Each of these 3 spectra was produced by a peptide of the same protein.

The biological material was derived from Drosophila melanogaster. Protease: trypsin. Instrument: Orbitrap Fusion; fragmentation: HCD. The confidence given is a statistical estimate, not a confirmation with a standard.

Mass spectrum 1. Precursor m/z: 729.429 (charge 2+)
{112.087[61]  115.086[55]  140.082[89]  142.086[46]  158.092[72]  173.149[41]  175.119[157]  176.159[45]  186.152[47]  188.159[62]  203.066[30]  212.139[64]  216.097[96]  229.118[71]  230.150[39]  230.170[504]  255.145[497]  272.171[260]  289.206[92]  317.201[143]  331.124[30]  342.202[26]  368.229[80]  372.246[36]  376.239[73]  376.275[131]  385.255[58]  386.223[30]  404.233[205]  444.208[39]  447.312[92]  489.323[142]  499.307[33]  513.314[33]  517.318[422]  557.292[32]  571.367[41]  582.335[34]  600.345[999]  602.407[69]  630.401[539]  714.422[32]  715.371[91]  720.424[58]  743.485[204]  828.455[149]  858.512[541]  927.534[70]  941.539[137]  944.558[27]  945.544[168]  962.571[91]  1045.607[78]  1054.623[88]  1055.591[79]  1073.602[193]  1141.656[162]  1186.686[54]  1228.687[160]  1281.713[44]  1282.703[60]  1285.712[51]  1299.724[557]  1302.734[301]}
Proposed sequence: [TMT6plex]-SSLILDSQLPR (near certain)
Identified fragments:
immonium R-NH3	112.087
y1-NH3+	158.092
y1+	175.119
int. DS	203.066
int. SQ	216.097
int. LD	229.118
tag ion	230.170
y2-NH3+	255.145
y2+	272.171
a1+	289.206
b1+	317.201
int. DSQ	331.124
int. ILD	342.202
y3-NH3+	368.229
a2+	376.239
y3+	385.255
b2-H2O+	386.223
b2+	404.233
int. LDSQ	444.208
a3+	489.323
b3-H2O+	499.307
y4+	513.314
b3+	517.318
y5-H2O+	582.335
y5+	600.345
a4+	602.407
b4+	630.401
y6+	715.371
parent-H2O++	720.424
b5+	743.485
y7+	828.455
b6+	858.512
b7-H2O+	927.534
y8+	941.539
b7+	945.544
a8+	1045.607
y9+	1054.623
b8-H2O+	1055.591
b8+	1073.602
y10+	1141.656
b9+	1186.686

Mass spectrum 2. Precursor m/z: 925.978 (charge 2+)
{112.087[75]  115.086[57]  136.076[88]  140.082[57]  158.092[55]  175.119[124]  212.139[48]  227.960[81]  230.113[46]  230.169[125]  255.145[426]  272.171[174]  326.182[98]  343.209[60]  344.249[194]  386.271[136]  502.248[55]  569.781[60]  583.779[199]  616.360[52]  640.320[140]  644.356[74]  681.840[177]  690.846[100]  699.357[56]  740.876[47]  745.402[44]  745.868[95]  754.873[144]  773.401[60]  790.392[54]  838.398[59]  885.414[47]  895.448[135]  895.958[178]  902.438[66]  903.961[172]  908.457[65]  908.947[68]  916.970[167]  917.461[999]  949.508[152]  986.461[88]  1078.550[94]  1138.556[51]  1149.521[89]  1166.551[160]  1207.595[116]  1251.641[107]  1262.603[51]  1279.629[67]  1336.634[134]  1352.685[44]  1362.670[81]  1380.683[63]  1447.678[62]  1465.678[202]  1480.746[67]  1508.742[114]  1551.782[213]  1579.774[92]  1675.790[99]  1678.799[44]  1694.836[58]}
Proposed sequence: [TMT6plex]-REEEETYITQAPR (near certain)
Identified fragments:
immonium R-NH3	112.087
immonium Y	136.076
y1-NH3+	158.092
y1+	175.119
int. TQ	230.113
tag ion	230.169
y2-NH3+	255.145
y2+	272.171
y3-NH3+	326.182
y3+	343.209
b1+	386.271
b6++	502.248
b7++	583.779
a3+	616.360
b8++	640.320
b3+	644.356
b9-H2O++	681.840
b9++	690.846
a4+	745.402
b10-H2O++	745.868
b10++	754.873
b4+	773.401
b11++	790.392
b5-NH3+	885.414
b5+	902.438
parent-H2O++	916.970
parent-NH3++	917.461
y8+	949.508
b6-NH3+	986.461
y9+	1078.550
a7+	1138.556
b7-NH3+	1149.521
b7+	1166.551
y10+	1207.595
a8+	1251.641
b8-NH3+	1262.603
b8+	1279.629
y11+	1336.634
a9+	1352.685
b9-H2O+	1362.670
b9+	1380.683
y12-H2O+	1447.678
y12+	1465.678
a10+	1480.746
b10+	1508.742
a11+	1551.782
b11+	1579.774

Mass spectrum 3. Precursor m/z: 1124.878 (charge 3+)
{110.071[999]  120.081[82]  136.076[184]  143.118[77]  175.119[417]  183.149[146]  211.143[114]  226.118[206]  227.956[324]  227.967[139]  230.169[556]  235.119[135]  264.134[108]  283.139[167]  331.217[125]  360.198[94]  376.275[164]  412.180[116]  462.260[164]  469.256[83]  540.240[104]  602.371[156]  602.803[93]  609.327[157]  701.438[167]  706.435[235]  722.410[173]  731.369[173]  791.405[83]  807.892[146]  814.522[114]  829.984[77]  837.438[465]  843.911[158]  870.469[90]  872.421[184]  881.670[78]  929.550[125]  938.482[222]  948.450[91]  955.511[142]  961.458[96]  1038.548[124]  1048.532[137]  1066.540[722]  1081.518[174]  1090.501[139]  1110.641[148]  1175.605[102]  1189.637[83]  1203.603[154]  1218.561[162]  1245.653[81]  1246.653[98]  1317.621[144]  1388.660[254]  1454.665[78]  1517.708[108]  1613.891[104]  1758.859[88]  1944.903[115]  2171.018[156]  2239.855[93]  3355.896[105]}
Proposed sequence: [TMT6plex]-TMFLDTQHPQGEAGLEAVQETEEELANR (near certain)
Identified fragments:
immonium H	110.071
immonium F	120.081
y1+	175.119
int. PQ	226.118
tag ion	230.169
int. HP	235.119
int. PQG	283.139
b1+	331.217
y3+	360.198
int. PQGE	412.180
b2+	462.260
int. PQGEAG	540.240
b3+	609.327
b4+	722.410
y6+	731.369
b12++	807.892
b5+	837.438
b6+	938.482
y8+	961.458
a7+	1038.548
b7-H2O+	1048.532
b7+	1066.540
y9+	1090.501
a8+	1175.605
b8+	1203.603
y10+	1218.561
y11+	1317.621
y12+	1388.660
y13+	1517.708
y16+	1758.859
y18+	1944.903

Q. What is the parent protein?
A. Titin (sls, Q9I7U4).